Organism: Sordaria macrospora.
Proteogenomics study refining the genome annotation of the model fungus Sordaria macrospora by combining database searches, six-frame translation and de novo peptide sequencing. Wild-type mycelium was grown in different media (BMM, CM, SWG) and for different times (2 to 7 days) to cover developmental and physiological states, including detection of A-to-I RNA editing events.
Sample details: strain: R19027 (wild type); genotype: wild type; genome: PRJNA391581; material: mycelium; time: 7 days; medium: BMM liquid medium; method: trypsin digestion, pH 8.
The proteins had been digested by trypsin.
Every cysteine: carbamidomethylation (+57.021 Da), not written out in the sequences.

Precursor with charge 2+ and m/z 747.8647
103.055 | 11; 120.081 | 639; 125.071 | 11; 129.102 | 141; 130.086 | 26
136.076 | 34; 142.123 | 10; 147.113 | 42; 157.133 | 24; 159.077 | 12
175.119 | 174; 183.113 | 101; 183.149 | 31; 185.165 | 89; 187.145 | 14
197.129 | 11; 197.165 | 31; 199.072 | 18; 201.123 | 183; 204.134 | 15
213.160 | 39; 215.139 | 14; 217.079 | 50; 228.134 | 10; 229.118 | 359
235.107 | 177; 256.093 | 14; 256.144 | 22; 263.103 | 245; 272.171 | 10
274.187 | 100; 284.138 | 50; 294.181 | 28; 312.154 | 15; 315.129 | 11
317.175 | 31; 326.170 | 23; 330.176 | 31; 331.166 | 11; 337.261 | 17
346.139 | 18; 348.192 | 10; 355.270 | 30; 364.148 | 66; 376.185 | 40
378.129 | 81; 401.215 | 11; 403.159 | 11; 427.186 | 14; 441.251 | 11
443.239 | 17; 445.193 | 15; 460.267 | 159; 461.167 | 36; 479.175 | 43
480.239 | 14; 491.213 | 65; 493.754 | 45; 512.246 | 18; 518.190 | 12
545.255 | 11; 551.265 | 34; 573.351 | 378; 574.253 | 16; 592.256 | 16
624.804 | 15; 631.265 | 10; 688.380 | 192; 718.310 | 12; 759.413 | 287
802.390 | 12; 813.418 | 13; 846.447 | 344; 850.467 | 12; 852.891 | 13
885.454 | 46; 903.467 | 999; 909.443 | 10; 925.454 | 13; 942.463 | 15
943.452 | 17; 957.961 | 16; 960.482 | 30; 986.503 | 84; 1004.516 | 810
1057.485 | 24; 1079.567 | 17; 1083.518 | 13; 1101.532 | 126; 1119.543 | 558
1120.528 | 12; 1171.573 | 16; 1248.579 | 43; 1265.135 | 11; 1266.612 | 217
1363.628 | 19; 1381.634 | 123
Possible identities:
1. LDFDTGSADLWVR (confidence 0.99)
PTMs: none | Chemical formula: C67H99N17O22 | Monoisotopic mass: 1493.7151 Da | Mass error: -0.1 ppm | Cleavages seen: 12 of 12 | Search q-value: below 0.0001 | Measured neutral mass: 1493.715 Da | Stretches of unproven order: none
Matched peaks: immonium F at 120.081, internal TG at 159.077, y1 at 175.119, a2 at 201.123, b2 at 229.118, internal DF-CO at 235.107, internal DF at 263.103, y2 at 274.187, internal FDT-H2O at 346.139, a3 at 348.192, internal FDT at 364.148, b3 at 376.185, internal DFD at 378.129, y3-NH3 at 443.239, y3 at 460.267, internal DFDT at 479.175, b4 at 491.213, y9-H2O^2+ at 493.754, y10-H2O^2+ at 551.265, y4 at 573.351, b5-H2O at 574.253, b5 at 592.256, y11-H2O^2+ at 624.804, y5 at 688.380, b7-H2O at 718.310, y6 at 759.413, y7 at 846.447, y8-H2O at 885.454, y8 at 903.467, y9-H2O at 986.503, y9 at 1004.516, y10-H2O at 1101.532, y10 at 1119.543, y11 at 1266.612, y12-H2O at 1363.628, y12 at 1381.634
Further peaks fit a co-eluting peptide: KLLPWLDGM(ox)LDEDEKFFK (3+, m/z 747.38): y1 at 147.113, y2 at 294.181, b3 at 355.270, y3 at 441.251, y6 at 813.418, y7 at 942.463, y8 at 1057.485